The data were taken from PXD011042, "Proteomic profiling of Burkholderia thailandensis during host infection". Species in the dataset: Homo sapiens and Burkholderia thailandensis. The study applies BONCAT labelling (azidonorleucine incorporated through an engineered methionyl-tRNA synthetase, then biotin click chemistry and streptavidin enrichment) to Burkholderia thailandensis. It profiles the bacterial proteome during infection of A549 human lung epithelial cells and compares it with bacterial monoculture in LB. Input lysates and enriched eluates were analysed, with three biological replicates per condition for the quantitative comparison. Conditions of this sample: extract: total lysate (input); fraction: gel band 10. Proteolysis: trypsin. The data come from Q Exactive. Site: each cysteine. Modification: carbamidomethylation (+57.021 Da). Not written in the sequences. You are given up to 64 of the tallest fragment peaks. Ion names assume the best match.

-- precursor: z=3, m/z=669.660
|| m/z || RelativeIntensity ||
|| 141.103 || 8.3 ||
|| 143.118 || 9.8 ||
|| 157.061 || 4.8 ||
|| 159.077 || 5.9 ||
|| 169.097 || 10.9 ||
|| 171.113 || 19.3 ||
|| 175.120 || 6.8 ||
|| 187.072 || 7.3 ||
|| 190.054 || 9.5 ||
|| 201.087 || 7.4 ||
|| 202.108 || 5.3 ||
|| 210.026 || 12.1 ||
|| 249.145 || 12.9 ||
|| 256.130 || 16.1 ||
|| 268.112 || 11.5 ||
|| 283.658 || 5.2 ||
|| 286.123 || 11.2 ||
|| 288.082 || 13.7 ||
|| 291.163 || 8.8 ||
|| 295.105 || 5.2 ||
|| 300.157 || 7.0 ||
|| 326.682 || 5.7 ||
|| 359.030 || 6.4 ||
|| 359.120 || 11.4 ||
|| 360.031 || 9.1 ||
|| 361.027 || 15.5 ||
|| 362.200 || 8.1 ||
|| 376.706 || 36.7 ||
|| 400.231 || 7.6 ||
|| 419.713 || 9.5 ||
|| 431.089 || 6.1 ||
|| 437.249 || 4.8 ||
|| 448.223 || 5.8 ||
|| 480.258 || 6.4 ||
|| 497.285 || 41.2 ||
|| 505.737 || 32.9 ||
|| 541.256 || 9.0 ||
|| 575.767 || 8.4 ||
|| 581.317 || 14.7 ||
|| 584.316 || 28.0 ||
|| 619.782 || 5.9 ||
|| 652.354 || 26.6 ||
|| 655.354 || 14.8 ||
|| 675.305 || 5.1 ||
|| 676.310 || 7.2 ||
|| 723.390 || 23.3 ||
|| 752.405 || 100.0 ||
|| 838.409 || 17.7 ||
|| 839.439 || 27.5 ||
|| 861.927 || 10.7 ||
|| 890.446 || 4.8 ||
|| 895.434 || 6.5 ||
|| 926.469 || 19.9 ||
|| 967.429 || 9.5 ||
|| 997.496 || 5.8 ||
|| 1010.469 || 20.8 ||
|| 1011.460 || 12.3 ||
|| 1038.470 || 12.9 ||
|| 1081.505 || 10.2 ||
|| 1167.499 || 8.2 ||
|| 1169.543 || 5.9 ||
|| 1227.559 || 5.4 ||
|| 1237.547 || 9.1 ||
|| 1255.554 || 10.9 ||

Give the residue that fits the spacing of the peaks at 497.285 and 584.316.
The interval measures 87.031 and matches serine (S), residue mass 87.032.

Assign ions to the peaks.
y1 +R at 175.120 | y4 +PGA at 400.231 | y5 +P at 497.285 | y5++ at 249.145 | y6 +S at 584.316 | y7 +A at 655.354 | y8 +P at 752.405 | y8++ at 376.706 | y9 +S at 839.439 | y10 +S at 926.469 | y11 +A at 997.496 | y13 +GD at 1169.543 | b6 at 581.317 | b6++ at 291.163 | b7 +A at 652.354 | b7++ at 326.682 | b8 +A at 723.390 | b8++ at 362.200 | b9 +D at 838.409 | b9++ at 419.713 | b10 +G at 895.434 | b10++ at 448.223 | b11 +D at 1010.469 | b11++ at 505.737 | b12 +A at 1081.505 | b12++ at 541.256 | b14 +SS at 1255.554 | y5-NH3 at 480.258 | y6-H2O++ at 283.658 | b13-H2O++ at 575.767 | b14-H2O at 1237.547 | b14-NH3++ at 619.782 | internal-PA-CO at 141.103 | internal-AS at 159.077 | internal-PA at 169.097 | internal-AD at 187.072 | internal-SPA at 256.130 | internal-DGD at 288.082 | internal-ADGD at 359.120

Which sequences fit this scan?
- RPAANAAADGDASSPASPPGAR, 99%

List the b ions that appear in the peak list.
b6, b7, b8, b9, b10, b11, b12 and b14.

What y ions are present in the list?
y1, y4, y5, y6, y7, y8, y9, y10, y11 and y13.

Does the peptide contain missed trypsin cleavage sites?
Zero.